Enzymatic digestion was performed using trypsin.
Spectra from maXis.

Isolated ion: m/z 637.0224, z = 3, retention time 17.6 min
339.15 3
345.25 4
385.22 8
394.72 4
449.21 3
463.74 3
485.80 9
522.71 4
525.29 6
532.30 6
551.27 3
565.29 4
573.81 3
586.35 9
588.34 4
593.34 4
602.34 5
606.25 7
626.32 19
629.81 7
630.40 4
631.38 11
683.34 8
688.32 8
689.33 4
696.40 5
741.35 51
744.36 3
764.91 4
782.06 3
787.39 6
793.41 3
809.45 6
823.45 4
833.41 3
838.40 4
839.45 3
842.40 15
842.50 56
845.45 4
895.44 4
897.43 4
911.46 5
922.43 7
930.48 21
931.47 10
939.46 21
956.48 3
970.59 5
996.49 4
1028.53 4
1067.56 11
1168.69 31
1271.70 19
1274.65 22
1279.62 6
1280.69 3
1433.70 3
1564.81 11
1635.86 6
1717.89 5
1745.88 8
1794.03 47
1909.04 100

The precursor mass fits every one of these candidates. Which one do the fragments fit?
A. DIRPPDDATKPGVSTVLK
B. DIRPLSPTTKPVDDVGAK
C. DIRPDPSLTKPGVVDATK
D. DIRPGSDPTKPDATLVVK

Answer: D, DIRPGSDPTKPDATLVVK.

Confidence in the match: fairly confident, 90%
Interpreted peaks:
345.25	y3
385.22	b3
485.80	y9^2
573.81	b11-18^2
626.32	b6
741.35	b7
838.40	b8
842.50	y8
911.46	a9
922.43	b9-17
939.46	b9
970.59	y9
1067.56	b10
1168.69	y11
1279.62	b12
1433.70	b14-18
1564.81	b15
1745.88	b17-17
1794.03	y17
1909.04	prec